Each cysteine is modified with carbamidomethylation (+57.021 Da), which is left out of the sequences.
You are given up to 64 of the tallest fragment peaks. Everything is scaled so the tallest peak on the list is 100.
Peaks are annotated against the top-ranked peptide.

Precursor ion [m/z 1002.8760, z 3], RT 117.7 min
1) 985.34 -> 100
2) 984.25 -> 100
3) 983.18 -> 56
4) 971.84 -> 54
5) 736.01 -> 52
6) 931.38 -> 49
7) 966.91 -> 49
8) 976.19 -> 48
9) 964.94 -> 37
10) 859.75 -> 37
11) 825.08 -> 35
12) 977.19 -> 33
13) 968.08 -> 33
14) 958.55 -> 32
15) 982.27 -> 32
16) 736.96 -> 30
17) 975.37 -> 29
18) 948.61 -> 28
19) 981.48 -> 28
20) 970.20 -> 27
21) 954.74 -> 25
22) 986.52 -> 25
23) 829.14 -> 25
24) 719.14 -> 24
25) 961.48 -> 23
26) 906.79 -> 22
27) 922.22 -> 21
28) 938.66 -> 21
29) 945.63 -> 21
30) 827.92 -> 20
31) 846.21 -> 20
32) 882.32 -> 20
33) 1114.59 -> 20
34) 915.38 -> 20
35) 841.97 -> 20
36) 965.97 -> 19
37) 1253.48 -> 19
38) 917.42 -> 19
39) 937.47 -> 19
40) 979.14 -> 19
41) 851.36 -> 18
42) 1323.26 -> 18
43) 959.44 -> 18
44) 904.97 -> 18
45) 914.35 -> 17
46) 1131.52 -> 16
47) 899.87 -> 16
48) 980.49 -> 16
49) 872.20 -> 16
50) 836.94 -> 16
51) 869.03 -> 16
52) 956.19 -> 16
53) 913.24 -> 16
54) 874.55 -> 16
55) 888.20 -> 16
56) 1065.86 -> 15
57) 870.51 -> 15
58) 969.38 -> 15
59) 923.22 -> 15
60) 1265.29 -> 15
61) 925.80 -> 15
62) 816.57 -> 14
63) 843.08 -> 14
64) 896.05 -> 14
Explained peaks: 931.38 -> y9 | 1131.52 -> y11 +SL | 1253.48 -> y23 2+ | 938.66 -> b17 2+ | 982.27 -> b18 2+ +S | 914.35 -> y17 2+ or y9-NH3
Interpretation: STTIVGLTDEYINLEILSLNNAGLTTLK
Chance of being right: 0.60

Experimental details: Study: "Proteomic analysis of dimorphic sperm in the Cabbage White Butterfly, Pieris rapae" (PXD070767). The sample was taken from Pieris rapae rapae. Sperm from ejaculatory duct separated by panning in PBS with protease inhibitor, pelleted; tryptic peptides on 50 cm PepMap C18, 240 min gradient, Orbitrap Fusion Lumos DDA positive mode, CID MS2; label-free quantification in Proteome Discoverer 2.4. The digest was prepared with trypsin. MS instrument: Orbitrap Fusion Lumos | fragmentation: CID. The fragment scans are low resolution (about ±0.5 m/z).